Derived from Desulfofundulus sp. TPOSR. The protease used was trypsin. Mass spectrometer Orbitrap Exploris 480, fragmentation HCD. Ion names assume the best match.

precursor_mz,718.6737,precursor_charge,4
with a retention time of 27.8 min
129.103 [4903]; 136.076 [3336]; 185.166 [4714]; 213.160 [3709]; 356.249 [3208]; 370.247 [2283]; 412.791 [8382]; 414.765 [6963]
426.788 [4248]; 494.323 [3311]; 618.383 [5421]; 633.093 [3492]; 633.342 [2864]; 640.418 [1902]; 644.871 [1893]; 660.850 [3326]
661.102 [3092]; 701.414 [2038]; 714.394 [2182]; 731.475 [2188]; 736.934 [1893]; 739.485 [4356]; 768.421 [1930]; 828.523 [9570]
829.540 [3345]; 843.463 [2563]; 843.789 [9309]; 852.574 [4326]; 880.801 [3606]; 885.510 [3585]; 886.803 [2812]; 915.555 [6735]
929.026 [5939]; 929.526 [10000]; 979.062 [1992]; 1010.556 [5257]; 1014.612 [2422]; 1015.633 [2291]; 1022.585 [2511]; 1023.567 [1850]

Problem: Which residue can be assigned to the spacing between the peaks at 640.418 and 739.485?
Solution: Taking the difference yields 99.067, in agreement with valine (V), residue mass 99.068.

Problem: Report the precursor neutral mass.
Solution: Mass (neutral) 2870.666 Da, computed as (m/z − 1.00728) × 4.

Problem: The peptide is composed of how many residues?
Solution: Residues: 26.

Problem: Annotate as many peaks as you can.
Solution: y6 = 618.383 | y7 = 731.475 | y8 = 828.523 | y8++ = 414.765 | y9 = 915.555 | y10 = 1014.612 | y17++ = 885.510 | y18++ = 929.026 | y19++ = 1010.556 | b5 = 640.418 | b6 = 739.485 | b6++ = 370.247 | b7 = 852.574 | b7++ = 426.788 | b8 = 1015.633 | b11++ = 644.871 | b12++ = 701.414 | b13++ = 736.934 | b16++ = 929.526 | b17++ = 979.062 | b18++ = 1022.585 | y1-H2O = 129.103 | int VI-CO = 185.166 | int VI = 213.160 | immonium Y = 136.076

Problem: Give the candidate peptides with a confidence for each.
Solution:
1. IRKIEVIYSGELAKQEVSPITTAVVK (prob. 99%)

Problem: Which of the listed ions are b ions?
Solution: b5, b6, b7, b8, b11, b12, b13, b16, b17 and b18.

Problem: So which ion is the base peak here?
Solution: Ion: b16++. m/z: 929.526. Corresponds to the first 16 residues (IRKIEVIYSGELAKQE), charge 2+.

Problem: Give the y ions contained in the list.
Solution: y6, y7, y8, y9, y10, y17, y18 and y19.

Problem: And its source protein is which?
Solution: D-3-phosphoglycerate dehydrogenase (SAMN02745219_03140, A0A1M6LFM6, Desulfofundulus thermosubterraneus), residues 347 to 372.